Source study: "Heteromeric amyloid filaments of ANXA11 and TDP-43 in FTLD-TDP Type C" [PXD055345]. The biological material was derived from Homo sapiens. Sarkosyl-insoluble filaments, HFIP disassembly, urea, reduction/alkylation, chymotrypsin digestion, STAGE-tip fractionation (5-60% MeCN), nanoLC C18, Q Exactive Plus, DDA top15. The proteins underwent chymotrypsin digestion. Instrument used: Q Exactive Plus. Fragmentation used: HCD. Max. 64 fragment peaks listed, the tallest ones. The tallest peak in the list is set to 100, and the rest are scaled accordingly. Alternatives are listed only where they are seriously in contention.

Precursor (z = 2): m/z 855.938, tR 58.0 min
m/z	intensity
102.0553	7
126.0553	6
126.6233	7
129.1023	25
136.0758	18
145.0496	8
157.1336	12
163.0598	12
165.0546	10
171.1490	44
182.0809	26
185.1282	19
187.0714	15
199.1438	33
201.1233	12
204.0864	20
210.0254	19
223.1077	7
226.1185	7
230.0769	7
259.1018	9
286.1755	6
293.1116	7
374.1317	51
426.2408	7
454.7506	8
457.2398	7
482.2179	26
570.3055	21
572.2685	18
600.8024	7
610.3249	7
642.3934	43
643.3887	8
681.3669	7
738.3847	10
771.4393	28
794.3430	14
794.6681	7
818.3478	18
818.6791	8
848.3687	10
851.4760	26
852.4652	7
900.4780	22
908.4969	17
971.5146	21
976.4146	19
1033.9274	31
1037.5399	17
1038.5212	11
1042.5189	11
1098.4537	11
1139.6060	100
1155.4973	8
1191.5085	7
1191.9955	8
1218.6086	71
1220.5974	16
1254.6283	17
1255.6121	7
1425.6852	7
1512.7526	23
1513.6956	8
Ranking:
1. VVSGNDPAAEEPSRAVL (confidence 99%)
Formula: C72H119N21O27; Calculated mass: 1709.8584 Da; From protein: Microtubule-associated protein 1B (MAP1B, P46821); Organism: Homo sapiens
Explained peaks:
* 102.0553 = imm(E)
* 171.1490 = a2
* 199.1438 = b2
* 259.1018 = int. SGN
* 286.1755 = b3
* 374.1317 = int. SGND
* 457.2398 = b5
* 570.3055 = y11^2
* 572.2685 = b6
* 642.3934 = y6
* 771.4393 = y7
* 900.4780 = y8
* 971.5146 = y9
* 1139.6060 = y11
* 1254.6283 = y12
* 1425.6852 = y14